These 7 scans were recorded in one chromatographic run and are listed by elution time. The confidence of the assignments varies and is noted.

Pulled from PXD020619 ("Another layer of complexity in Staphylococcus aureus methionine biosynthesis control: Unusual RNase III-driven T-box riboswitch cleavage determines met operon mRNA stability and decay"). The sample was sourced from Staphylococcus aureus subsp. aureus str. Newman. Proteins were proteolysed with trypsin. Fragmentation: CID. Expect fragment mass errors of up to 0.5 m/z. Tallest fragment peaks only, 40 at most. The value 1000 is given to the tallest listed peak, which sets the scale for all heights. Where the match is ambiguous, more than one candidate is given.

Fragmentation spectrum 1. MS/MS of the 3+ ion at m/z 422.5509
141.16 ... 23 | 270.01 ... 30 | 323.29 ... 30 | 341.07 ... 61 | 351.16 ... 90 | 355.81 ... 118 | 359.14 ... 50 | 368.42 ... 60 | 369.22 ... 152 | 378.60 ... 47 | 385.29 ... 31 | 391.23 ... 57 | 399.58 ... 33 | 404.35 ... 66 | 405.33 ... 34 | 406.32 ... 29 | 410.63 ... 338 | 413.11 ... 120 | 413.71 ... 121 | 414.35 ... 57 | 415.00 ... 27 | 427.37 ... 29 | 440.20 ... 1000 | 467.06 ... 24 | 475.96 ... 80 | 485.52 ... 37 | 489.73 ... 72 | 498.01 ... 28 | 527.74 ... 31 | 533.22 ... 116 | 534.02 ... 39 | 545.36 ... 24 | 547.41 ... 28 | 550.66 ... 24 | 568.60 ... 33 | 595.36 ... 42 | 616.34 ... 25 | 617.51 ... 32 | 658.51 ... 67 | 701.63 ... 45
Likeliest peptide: EASVSHVEIER[+10.0083]
Match probability: 99%
Annotated peaks:
141.16 ... 23 [?] | 270.01 ... 30 [?] | 323.29 ... 30 [?] | 341.07 ... 61 [?] | 351.16 ... 90 [?] | 355.81 ... 118 [b7 2+] | 359.14 ... 50 [?] | 368.42 ... 60 [?] | 369.22 ... 152 [b4-H2O] | 378.60 ... 47 [?] | 385.29 ... 31 [?] | 391.23 ... 57 [?] | 399.58 ... 33 [?] | 404.35 ... 66 [?] | 405.33 ... 34 [?] | 406.32 ... 29 [?] | 410.63 ... 338 [?] | 413.11 ... 120 [?] | 413.71 ... 121 [?] | 414.35 ... 57 [?] | 415.00 ... 27 [?] | 427.37 ... 29 [y3] | 440.20 ... 1000 [y7 2+] | 467.06 ... 24 [?] | 475.96 ... 80 [?] | 485.52 ... 37 [?] | 489.73 ... 72 [y8 2+] | 498.01 ... 28 [?] | 527.74 ... 31 [?] | 533.22 ... 116 [y9 2+] | 534.02 ... 39 [?] | 545.36 ... 24 [?] | 547.41 ... 28 [?] | 550.66 ... 24 [?] | 568.60 ... 33 [?] | 595.36 ... 42 [?] | 616.34 ... 25 [?] | 617.51 ... 32 [?] | 658.51 ... 67 [?] | 701.63 ... 45 [?]

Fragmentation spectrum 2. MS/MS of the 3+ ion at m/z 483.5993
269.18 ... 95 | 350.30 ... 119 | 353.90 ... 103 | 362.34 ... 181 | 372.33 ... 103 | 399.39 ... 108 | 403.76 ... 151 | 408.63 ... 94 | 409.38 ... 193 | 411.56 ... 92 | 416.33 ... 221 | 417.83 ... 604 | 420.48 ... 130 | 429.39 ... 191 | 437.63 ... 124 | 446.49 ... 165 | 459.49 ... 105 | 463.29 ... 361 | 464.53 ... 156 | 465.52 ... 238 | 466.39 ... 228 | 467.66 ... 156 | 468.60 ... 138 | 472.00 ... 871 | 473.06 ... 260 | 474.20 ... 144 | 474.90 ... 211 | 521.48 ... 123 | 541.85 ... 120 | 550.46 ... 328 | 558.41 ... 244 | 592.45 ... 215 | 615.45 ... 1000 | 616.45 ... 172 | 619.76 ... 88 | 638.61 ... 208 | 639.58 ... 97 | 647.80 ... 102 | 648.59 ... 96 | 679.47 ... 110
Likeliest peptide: GK[+8.0142]GVLENQGAAFNK[+8.0142]
Match probability: 99%
Annotated peaks:
269.18 ... 95 [y2] | 350.30 ... 119 [b4] | 353.90 ... 103 [b7 2+] | 362.34 ... 181 [?] | 372.33 ... 103 [y7 2+] | 399.39 ... 108 [?] | 403.76 ... 151 [?] | 408.63 ... 94 [?] | 409.38 ... 193 [?] | 411.56 ... 92 [?] | 416.33 ... 221 [y3] | 417.83 ... 604 [b8 2+] | 420.48 ... 130 [?] | 429.39 ... 191 [y8 2+] | 437.63 ... 124 [?] | 446.49 ... 165 [b9 2+] | 459.49 ... 105 [?] | 463.29 ... 361 [b5] | 464.53 ... 156 [?] | 465.52 ... 238 [?] | 466.39 ... 228 [?] | 467.66 ... 156 [?] | 468.60 ... 138 [?] | 472.00 ... 871 [?] | 473.06 ... 260 [?] | 474.20 ... 144 [?] | 474.90 ... 211 [?] | 521.48 ... 123 [?] | 541.85 ... 120 [?] | 550.46 ... 328 [y10 2+] | 558.41 ... 244 [y5] | 592.45 ... 215 [b6] | 615.45 ... 1000 [y6] | 616.45 ... 172 [y6 M+1] | 619.76 ... 88 [?] | 638.61 ... 208 [?] | 639.58 ... 97 [?] | 647.80 ... 102 [?] | 648.59 ... 96 [?] | 679.47 ... 110 [?]

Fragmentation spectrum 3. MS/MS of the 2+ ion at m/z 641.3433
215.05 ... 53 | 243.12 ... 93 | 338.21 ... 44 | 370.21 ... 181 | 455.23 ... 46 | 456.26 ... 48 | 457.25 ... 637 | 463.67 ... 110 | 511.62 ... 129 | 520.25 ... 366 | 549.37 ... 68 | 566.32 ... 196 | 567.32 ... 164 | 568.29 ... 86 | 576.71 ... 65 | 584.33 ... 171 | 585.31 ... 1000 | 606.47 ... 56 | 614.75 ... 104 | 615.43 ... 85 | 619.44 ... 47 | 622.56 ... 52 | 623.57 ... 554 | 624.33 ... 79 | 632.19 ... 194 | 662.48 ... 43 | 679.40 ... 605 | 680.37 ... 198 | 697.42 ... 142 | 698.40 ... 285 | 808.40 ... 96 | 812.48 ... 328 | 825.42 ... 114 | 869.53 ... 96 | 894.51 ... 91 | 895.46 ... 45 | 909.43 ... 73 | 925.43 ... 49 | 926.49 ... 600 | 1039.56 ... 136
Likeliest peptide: ELINNIQSGQR[+10.0083]
Match probability: 99%
Annotated peaks:
215.05 ... 53 [a2] | 243.12 ... 93 [b2] | 338.21 ... 44 [b3-H2O] | 370.21 ... 181 [y3] | 455.23 ... 46 [?] | 456.26 ... 48 [?] | 457.25 ... 637 [y4] | 463.67 ... 110 [y8 2+] | 511.62 ... 129 [?] | 520.25 ... 366 [y9 2+] | 549.37 ... 68 [?] | 566.32 ... 196 [b5-H2O] | 567.32 ... 164 [?] | 568.29 ... 86 [?] | 576.71 ... 65 [y10 2+] | 584.33 ... 171 [b5] | 585.31 ... 1000 [y5] | 606.47 ... 56 [?] | 614.75 ... 104 [?] | 615.43 ... 85 [?] | 619.44 ... 47 [?] | 622.56 ... 52 [?] | 623.57 ... 554 [?] | 624.33 ... 79 [?] | 632.19 ... 194 [prec-H2O 2+] | 662.48 ... 43 [?] | 679.40 ... 605 [b6-H2O] | 680.37 ... 198 [?] | 697.42 ... 142 [b6] | 698.40 ... 285 [y6] | 808.40 ... 96 [b7-NH3] | 812.48 ... 328 [y7] | 825.42 ... 114 [b7] | 869.53 ... 96 [?] | 894.51 ... 91 [b8-H2O] | 895.46 ... 45 [?] | 909.43 ... 73 [y8-NH3] | 925.43 ... 49 [?] | 926.49 ... 600 [y8] | 1039.56 ... 136 [y9]

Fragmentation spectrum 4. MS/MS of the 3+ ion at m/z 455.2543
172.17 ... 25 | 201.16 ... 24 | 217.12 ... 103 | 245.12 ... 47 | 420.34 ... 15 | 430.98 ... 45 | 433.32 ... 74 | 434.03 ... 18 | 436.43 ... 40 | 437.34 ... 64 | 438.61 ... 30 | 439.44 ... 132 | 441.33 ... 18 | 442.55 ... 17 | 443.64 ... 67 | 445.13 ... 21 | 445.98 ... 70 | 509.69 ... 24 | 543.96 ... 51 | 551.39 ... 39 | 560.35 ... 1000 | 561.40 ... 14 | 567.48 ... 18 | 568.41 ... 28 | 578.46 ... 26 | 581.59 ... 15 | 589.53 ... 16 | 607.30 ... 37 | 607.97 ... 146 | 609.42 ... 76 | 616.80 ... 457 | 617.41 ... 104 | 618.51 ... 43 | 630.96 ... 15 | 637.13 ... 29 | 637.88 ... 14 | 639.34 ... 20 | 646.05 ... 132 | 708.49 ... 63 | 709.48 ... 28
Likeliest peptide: MLTEQEK[+8.0142]DIIK[+8.0142]
Match probability: 45%
Annotated peaks:
172.17 ... 25 [?] | 201.16 ... 24 [?] | 217.12 ... 103 [a2] | 245.12 ... 47 [b2] | 420.34 ... 15 [?] | 430.98 ... 45 [?] | 433.32 ... 74 [?] | 434.03 ... 18 [?] | 436.43 ... 40 [?] | 437.34 ... 64 [?] | 438.61 ... 30 [?] | 439.44 ... 132 [?] | 441.33 ... 18 [?] | 442.55 ... 17 [?] | 443.64 ... 67 [?] | 445.13 ... 21 [?] | 445.98 ... 70 [?] | 509.69 ... 24 [y8 2+] | 543.96 ... 51 [?] | 551.39 ... 39 [?] | 560.35 ... 1000 [y9 2+] | 561.40 ... 14 [?] | 567.48 ... 18 [?] | 568.41 ... 28 [?] | 578.46 ... 26 [?] | 581.59 ... 15 [?] | 589.53 ... 16 [?] | 607.30 ... 37 [?] | 607.97 ... 146 [y10-H2O 2+] | 609.42 ... 76 [?] | 616.80 ... 457 [y10 2+] | 617.41 ... 104 [?] | 618.51 ... 43 [?] | 630.96 ... 15 [?] | 637.13 ... 29 [?] | 637.88 ... 14 [?] | 639.34 ... 20 [?] | 646.05 ... 132 [?] | 708.49 ... 63 [?] | 709.48 ... 28 [?]

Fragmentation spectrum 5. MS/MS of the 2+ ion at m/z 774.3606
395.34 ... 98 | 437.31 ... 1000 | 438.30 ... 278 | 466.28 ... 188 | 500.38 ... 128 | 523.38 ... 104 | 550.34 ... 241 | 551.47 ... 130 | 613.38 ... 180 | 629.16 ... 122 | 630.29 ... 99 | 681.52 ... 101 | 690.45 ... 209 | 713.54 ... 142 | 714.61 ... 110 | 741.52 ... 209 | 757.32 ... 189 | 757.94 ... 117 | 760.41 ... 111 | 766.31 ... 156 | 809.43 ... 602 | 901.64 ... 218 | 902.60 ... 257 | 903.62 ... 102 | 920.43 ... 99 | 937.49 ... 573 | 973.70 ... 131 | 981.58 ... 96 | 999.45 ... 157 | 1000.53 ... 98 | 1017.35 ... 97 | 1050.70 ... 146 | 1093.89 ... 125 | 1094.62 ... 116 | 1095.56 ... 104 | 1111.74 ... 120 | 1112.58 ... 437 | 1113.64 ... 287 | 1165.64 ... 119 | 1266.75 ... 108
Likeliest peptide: TDEETAMGYIPNAK[+8.0142]
Match probability: 85%
Annotated peaks:
395.34 ... 98 [?] | 437.31 ... 1000 [y4] | 438.30 ... 278 [y4 M+1] | 466.28 ... 188 [?] | 500.38 ... 128 [?] | 523.38 ... 104 [?] | 550.34 ... 241 [y5] | 551.47 ... 130 [?] | 613.38 ... 180 [?] | 629.16 ... 122 [?] | 630.29 ... 99 [?] | 681.52 ... 101 [?] | 690.45 ... 209 [?] | 713.54 ... 142 [y6] | 714.61 ... 110 [?] | 741.52 ... 209 [?] | 757.32 ... 189 [?] | 757.94 ... 117 [?] | 760.41 ... 111 [b7-H2O] | 766.31 ... 156 [?] | 809.43 ... 602 [?] | 901.64 ... 218 [y8] | 902.60 ... 257 [?] | 903.62 ... 102 [?] | 920.43 ... 99 [?] | 937.49 ... 573 [?] | 973.70 ... 131 [?] | 981.58 ... 96 [?] | 999.45 ... 157 [?] | 1000.53 ... 98 [?] | 1017.35 ... 97 [?] | 1050.70 ... 146 [?] | 1093.89 ... 125 [?] | 1094.62 ... 116 [?] | 1095.56 ... 104 [?] | 1111.74 ... 120 [b10] | 1112.58 ... 437 [?] | 1113.64 ... 287 [?] | 1165.64 ... 119 [?] | 1266.75 ... 108 [?]

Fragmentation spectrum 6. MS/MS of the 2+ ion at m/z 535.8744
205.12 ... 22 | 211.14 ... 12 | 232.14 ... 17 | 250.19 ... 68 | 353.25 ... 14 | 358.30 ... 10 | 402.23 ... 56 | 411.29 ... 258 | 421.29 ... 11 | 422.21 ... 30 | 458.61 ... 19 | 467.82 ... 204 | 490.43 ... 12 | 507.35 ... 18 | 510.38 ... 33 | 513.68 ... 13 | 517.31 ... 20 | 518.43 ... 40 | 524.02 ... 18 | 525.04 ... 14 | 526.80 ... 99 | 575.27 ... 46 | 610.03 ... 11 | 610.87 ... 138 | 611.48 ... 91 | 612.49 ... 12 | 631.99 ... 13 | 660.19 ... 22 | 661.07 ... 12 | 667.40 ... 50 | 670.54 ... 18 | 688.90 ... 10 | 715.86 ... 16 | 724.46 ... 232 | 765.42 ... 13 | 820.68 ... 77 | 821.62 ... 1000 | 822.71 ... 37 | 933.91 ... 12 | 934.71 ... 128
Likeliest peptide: K[+8.0142]LPLTVLLR[+10.0083]
Match probability: 99%
Annotated peaks:
205.12 ... 22 [?] | 211.14 ... 12 [?] | 232.14 ... 17 [?] | 250.19 ... 68 [b2] | 353.25 ... 14 [?] | 358.30 ... 10 [?] | 402.23 ... 56 [y7-H2O 2+] | 411.29 ... 258 [y3] | 421.29 ... 11 [?] | 422.21 ... 30 [?] | 458.61 ... 19 [?] | 467.82 ... 204 [y8 2+] | 490.43 ... 12 [?] | 507.35 ... 18 [?] | 510.38 ... 33 [y4] | 513.68 ... 13 [?] | 517.31 ... 20 [?] | 518.43 ... 40 [?] | 524.02 ... 18 [?] | 525.04 ... 14 [?] | 526.80 ... 99 [prec-H2O 2+] | 575.27 ... 46 [?] | 610.03 ... 11 [?] | 610.87 ... 138 [?] | 611.48 ... 91 [y5] | 612.49 ... 12 [y5 M+1] | 631.99 ... 13 [?] | 660.19 ... 22 [?] | 661.07 ... 12 [?] | 667.40 ... 50 [?] | 670.54 ... 18 [?] | 688.90 ... 10 [?] | 715.86 ... 16 [?] | 724.46 ... 232 [y6] | 765.42 ... 13 [?] | 820.68 ... 77 [?] | 821.62 ... 1000 [y7] | 822.71 ... 37 [y7 M+1] | 933.91 ... 12 [?] | 934.71 ... 128 [y8]

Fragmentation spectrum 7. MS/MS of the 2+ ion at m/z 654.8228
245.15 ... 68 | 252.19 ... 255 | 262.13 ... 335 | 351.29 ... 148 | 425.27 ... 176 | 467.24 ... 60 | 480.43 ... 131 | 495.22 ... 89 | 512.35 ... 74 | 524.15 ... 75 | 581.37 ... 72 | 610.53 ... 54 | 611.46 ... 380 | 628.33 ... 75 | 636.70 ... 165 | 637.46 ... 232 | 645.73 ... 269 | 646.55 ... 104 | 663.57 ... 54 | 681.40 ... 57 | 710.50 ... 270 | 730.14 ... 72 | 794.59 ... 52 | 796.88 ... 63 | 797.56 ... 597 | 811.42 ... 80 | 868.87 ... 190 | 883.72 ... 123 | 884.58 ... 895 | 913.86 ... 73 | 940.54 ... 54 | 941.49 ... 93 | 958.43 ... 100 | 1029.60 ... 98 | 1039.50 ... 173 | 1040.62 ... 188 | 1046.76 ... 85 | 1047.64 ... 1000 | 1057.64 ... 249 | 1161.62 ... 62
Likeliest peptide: FNYSSVMEVPK[+8.0142]
Match probability: 99%
Annotated peaks:
245.15 ... 68 [b2-NH3] | 252.19 ... 255 [y2] | 262.13 ... 335 [b2] | 351.29 ... 148 [y3] | 425.27 ... 176 [b3] | 467.24 ... 60 [?] | 480.43 ... 131 [y4] | 495.22 ... 89 [b4-NH3] | 512.35 ... 74 [b4] | 524.15 ... 75 [?] | 581.37 ... 72 [?] | 610.53 ... 54 [?] | 611.46 ... 380 [y5] | 628.33 ... 75 [?] | 636.70 ... 165 [?] | 637.46 ... 232 [?] | 645.73 ... 269 [prec-H2O 2+] | 646.55 ... 104 [?] | 663.57 ... 54 [?] | 681.40 ... 57 [b6-NH3] | 710.50 ... 270 [y6] | 730.14 ... 72 [?] | 794.59 ... 52 [?] | 796.88 ... 63 [?] | 797.56 ... 597 [y7] | 811.42 ... 80 [b7-H2O] | 868.87 ... 190 [?] | 883.72 ... 123 [?] | 884.58 ... 895 [y8] | 913.86 ... 73 [?] | 940.54 ... 54 [b8-H2O] | 941.49 ... 93 [b8-NH3] | 958.43 ... 100 [b8] | 1029.60 ... 98 [y9-H2O or a9] | 1039.50 ... 173 [b9-H2O] | 1040.62 ... 188 [b9-NH3] | 1046.76 ... 85 [?] | 1047.64 ... 1000 [y9] | 1057.64 ... 249 [b9] | 1161.62 ... 62 [y10]